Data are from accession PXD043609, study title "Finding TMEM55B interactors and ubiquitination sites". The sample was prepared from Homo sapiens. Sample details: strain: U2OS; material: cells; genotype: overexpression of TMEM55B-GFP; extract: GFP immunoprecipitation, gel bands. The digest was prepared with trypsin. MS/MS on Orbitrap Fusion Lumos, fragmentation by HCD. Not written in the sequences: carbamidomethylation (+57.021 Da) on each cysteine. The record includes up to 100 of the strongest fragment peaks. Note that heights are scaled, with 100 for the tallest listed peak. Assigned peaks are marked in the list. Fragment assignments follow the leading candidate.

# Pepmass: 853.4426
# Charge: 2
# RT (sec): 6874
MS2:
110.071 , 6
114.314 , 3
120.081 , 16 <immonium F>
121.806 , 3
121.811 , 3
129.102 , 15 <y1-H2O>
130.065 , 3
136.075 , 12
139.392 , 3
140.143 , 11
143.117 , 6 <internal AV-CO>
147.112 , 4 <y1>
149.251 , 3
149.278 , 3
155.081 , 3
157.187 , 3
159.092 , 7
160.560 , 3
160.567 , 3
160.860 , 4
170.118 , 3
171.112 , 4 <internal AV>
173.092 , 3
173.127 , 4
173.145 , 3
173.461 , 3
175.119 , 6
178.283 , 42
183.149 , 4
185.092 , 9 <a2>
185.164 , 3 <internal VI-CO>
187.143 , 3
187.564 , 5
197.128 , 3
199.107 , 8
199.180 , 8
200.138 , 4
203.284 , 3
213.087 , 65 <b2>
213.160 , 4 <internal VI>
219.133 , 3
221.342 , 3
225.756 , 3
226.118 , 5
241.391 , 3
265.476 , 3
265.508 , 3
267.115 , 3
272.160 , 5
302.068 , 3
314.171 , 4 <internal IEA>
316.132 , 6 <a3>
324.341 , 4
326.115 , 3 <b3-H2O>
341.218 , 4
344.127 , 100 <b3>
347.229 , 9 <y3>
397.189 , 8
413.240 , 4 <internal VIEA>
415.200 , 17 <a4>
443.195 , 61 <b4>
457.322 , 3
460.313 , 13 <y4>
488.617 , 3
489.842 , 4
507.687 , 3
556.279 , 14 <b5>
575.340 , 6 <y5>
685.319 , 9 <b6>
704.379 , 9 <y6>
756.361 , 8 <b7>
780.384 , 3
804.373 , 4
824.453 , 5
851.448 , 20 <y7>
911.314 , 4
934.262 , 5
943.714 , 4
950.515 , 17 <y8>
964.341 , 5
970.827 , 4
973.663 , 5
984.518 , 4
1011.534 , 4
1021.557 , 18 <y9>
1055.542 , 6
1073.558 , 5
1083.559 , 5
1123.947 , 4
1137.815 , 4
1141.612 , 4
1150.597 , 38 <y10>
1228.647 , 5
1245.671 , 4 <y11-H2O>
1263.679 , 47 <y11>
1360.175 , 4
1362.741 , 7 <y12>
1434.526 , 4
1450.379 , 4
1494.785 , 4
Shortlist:
* [+26.0157]-ADMVIEAVFEDLSLK (90%)
PTMs: an acetaldehyde adduct on the N-terminus
Calculated mass: 1704.8644 Da
Precursor error: +3.6 ppm
Explained intensity: 62%
From protein: Trifunctional enzyme subunit alpha, mitochondrial (HADHA, P40939)
Organism: Homo sapiens
Observed mass: 1704.871 Da